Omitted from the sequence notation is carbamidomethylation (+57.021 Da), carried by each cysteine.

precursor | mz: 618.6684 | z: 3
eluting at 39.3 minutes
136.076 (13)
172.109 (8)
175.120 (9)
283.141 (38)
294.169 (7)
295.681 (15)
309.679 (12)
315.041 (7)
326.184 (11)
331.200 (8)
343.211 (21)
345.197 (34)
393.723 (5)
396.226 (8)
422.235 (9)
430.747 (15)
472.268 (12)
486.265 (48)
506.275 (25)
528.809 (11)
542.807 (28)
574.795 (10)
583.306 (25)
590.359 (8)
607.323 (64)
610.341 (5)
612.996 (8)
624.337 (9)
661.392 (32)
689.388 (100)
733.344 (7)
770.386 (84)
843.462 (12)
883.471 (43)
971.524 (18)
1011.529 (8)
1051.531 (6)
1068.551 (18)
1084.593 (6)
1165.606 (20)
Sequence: HRGPGLAPGQLYTYPAR (medium, 75%) or HRGPGLAPGQIYTYPAR (very low, 25%)
The sequence fits with Ile and with Leu.
Measured neutral mass: 1852.983 Da
Peak identities (best match): 175.120 y1 | 343.211 y3 | 172.109 y3++ | 506.275 y4 | 607.323 y5 | 770.386 y6 | 883.471 y7 | 1011.529 y8 | 1068.551 y9 | 1165.606 y10 | 583.306 y10++ | 294.169 b2 | 309.679 b6++ | 689.388 b7 | 345.197 b7++ | 393.723 b8++ | 843.462 b9 | 422.235 b9++ | 971.524 b10 | 486.265 b10++ | 542.807 b11++ | 624.337 b12++ | 326.184 y3-NH3 | 1051.531 y9-NH3 | 574.795 y10-NH3++ | 661.392 a7 | 612.996 parent-NH3+++ | 283.141 int PGQ | 396.226 int PGQL | 136.076 Y immonium

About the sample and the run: Species: Homo sapiens. Enzymatic digestion was performed using trypsin. The experiment used HCD for fragmentation.